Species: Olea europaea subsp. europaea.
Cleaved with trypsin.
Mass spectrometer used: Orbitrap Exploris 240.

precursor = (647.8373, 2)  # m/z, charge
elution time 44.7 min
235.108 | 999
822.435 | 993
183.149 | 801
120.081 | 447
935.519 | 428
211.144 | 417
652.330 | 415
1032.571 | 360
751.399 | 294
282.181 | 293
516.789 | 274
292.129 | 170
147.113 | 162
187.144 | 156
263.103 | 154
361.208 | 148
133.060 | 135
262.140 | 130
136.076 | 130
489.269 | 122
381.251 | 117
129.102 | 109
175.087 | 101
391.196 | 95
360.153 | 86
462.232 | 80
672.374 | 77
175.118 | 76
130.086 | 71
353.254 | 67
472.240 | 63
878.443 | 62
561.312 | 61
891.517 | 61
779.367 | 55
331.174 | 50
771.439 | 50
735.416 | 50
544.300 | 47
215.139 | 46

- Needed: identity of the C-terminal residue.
  Residue: lysine (K).

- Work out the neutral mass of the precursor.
  The value is 1293.660 Da, the product of (m/z − 1.00728) and 2.

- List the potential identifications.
  * DFPLAVYQVDK - firm

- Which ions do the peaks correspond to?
  a2 = 235.108, y7 = 822.435, int PL-CO = 183.149, imm(F) = 120.081, y8 = 935.519, int PL = 211.144, y5 = 652.330, y9 = 1032.571, y6 = 751.399, int PLA = 282.181, y9^2 = 516.789, int YQ = 292.129, y1 = 147.113, b2 = 263.103, y3 = 361.208, y2 = 262.140, imm(Y) = 136.076, y4 = 489.269, int PLAV = 381.251, y1-H2O = 129.102, int VYQ = 391.196, b3 = 360.153, int AVYQ = 462.232, int PLAVYQ = 672.374, y1-NH3 = 130.086, y4-NH3 = 472.240